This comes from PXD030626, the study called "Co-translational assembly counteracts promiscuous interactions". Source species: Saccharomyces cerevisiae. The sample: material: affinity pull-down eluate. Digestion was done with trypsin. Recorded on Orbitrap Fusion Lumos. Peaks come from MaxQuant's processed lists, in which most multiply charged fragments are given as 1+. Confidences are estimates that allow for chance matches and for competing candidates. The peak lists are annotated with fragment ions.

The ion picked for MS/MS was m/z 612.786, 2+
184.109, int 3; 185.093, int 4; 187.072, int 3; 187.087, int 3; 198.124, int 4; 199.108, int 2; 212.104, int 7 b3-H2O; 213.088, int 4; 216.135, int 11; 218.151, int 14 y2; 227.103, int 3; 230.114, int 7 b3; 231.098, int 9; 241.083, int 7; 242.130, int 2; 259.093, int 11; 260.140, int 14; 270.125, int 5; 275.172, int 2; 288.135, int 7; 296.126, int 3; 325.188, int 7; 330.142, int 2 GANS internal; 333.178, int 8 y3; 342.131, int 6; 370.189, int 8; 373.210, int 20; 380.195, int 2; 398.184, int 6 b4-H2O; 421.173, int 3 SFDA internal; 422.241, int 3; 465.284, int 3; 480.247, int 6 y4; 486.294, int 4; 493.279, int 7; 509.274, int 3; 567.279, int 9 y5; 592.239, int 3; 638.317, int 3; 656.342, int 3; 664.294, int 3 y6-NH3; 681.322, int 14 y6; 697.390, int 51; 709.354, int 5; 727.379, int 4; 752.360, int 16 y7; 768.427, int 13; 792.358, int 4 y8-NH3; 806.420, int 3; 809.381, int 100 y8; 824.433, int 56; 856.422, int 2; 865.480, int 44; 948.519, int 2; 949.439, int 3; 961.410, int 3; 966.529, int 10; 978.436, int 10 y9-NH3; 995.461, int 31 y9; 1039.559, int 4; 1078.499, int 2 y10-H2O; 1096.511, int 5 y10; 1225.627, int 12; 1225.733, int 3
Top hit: GATWGANSFDAK (99%)
Calculated mass: 1223.5571 Da
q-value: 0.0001
Protein's organism: Saccharomyces cerevisiae
Order not fixed by the main ion series: G1-A2, A11-K12